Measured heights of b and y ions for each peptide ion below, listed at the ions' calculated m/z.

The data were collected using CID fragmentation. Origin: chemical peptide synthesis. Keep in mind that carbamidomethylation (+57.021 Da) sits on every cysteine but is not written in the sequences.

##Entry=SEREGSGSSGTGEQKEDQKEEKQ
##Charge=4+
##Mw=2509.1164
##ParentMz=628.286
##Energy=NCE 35
MZ | norm. int. | Annotation
:-: | :-: | :-:
275.171 | 1 | y2
331.179 | 1 | y5++
373.183 | 3 | b3
387.863 | 2 | y9+++
395.209 | 25 | y6++
395.670 | 2 | b8++
404.214 | 4 | y3
430.549 | 6 | y10+++
452.722 | 6 | y7++
467.697 | 2 | b10++
493.222 | 6 | b15+++
502.226 | 3 | b4
517.243 | 1 | y8++
518.221 | 2 | b11++
526.253 | 12 | y13+++
533.257 | 7 | y4
545.260 | 15 | y14+++
546.731 | 1 | b12++
559.247 | 3 | b5
574.578 | 26 | b17+++
581.291 | 2 | y9++
603.282 | 8 | y16+++
611.253 | 7 | b13++
617.265 | 2 | b18+++
645.320 | 4 | y10++
646.279 | 6 | b6
651.299 | 5 | y18+++
659.963 | 2 | b19+++
661.352 | 3 | y5
670.307 | 3 | y19+++
702.977 | 2 | b20+++
703.301 | 9 | b7
709.842 | 2 | y11++
738.352 | 34 | y12++
739.329 | 11 | b15++
745.991 | 4 | b21+++
765.355 | 6 | y21+++
789.410 | 83 | y6
790.333 | 15 | b8
803.851 | 2 | b16++
808.369 | 9 | y22+++
817.387 | 32 | y14++
860.903 | 2 | y15++
861.364 | 100 | b17++
877.365 | 5 | b9
904.437 | 4 | y7
925.393 | 3 | b18++
932.930 | 2 | y17++
934.386 | 2 | b10
989.441 | 2 | b19++
1035.434 | 2 | b11
1118.483 | 1 | b21++
//

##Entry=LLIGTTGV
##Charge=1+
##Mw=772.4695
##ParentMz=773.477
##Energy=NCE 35
MZ | norm. int. | Annotation
:-: | :-: | :-:
276.155 | 6 | y3
340.259 | 4 | b3
377.203 | 7 | y4
397.281 | 4 | b4
434.225 | 28 | y5
498.329 | 28 | b5
547.309 | 100 | y6
599.376 | 43 | b6
656.398 | 30 | b7
660.393 | 5 | y7
//

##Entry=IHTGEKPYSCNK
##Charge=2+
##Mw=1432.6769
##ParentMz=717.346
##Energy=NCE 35
MZ | norm. int. | Annotation
:-: | :-: | :-:
251.150 | 55 | b2
261.156 | 3 | y2
352.198 | 16 | b3
409.219 | 6 | b4
421.186 | 3 | y3
508.218 | 23 | y4
538.262 | 26 | b5
587.271 | 6 | b10++
592.274 | 35 | y10++
644.293 | 19 | b11++
660.804 | 48 | y11++
666.357 | 32 | b6
671.282 | 10 | y5
768.334 | 74 | y6
896.429 | 29 | y7
926.473 | 10 | b8
1013.505 | 10 | b9
1025.472 | 10 | y8
1082.494 | 42 | y9
1183.541 | 100 | y10
1287.579 | 6 | b11
//

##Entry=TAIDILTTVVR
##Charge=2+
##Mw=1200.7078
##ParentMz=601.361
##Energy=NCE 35
MZ | norm. int. | Annotation
:-: | :-: | :-:
173.092 | 3 | b2
175.119 | 4 | y1
274.187 | 15 | y2
286.176 | 9 | b3
373.256 | 24 | y3
401.203 | 30 | b4
474.303 | 42 | y4
514.287 | 44 | b5
515.319 | 39 | y9++
575.351 | 78 | y5
627.371 | 33 | b6
688.435 | 100 | y6
728.419 | 15 | b7
801.519 | 24 | y7
829.467 | 5 | b8
916.546 | 55 | y8
928.535 | 5 | b9
1027.603 | 8 | b10
1029.630 | 29 | y9
//

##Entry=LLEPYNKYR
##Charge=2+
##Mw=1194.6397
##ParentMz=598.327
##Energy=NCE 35
MZ | norm. int. | Annotation
:-: | :-: | :-:
227.175 | 14 | b2
338.182 | 6 | y2
356.218 | 7 | b3
372.195 | 2 | y5++
420.722 | 40 | y6++
466.277 | 3 | y3
485.243 | 17 | y7++
511.271 | 2 | b8++
541.785 | 17 | y8++
580.320 | 15 | y4
743.383 | 5 | y5
840.436 | 100 | y6
969.479 | 24 | y7
1021.535 | 3 | b8
//

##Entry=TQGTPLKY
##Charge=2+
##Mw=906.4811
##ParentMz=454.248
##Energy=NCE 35
MZ | norm. int. | Annotation
:-: | :-: | :-:
182.081 | 16 | y1
230.114 | 45 | b2
287.135 | 4 | b3
310.176 | 18 | y2
311.184 | 2 | y5++
339.695 | 6 | y6++
363.711 | 5 | b7++
388.183 | 18 | b4
403.724 | 4 | y7++
520.313 | 35 | y4
598.320 | 14 | b6
621.361 | 6 | y5
678.382 | 100 | y6
726.414 | 24 | b7
//